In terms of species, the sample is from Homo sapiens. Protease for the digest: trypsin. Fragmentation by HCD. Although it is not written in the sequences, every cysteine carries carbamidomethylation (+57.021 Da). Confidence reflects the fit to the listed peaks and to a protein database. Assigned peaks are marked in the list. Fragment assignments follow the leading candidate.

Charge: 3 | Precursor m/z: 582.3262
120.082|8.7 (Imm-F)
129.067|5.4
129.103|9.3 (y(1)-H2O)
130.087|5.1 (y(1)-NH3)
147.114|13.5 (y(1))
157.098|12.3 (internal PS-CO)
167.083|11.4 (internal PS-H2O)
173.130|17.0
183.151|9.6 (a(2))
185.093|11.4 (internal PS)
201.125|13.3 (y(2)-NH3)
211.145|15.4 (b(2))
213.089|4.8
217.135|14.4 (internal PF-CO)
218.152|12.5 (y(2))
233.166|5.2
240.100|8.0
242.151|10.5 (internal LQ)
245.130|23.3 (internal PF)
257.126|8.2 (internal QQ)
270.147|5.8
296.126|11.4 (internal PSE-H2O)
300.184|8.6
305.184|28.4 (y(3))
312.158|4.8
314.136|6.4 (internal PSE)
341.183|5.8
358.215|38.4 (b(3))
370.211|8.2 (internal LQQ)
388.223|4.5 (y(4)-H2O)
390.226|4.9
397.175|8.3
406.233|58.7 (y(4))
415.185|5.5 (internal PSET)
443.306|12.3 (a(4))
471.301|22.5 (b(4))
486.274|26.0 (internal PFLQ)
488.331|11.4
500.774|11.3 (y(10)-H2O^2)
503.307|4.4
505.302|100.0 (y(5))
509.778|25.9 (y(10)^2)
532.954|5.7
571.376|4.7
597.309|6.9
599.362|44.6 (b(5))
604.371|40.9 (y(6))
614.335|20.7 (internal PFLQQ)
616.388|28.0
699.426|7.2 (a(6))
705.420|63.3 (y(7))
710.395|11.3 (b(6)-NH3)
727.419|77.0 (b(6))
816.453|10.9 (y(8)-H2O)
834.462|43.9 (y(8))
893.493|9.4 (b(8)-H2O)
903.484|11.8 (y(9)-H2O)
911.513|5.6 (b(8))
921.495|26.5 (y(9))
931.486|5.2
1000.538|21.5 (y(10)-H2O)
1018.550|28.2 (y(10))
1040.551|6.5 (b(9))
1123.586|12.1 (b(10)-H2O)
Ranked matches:
- LPFLQQPSETVVTSAK (prob. 0.80)
- PLFLQQPSETVVTSAK (prob. 0.20)
The peaks leave doubt about the order of one residue pair.
Measured neutral mass: 1743.957 Da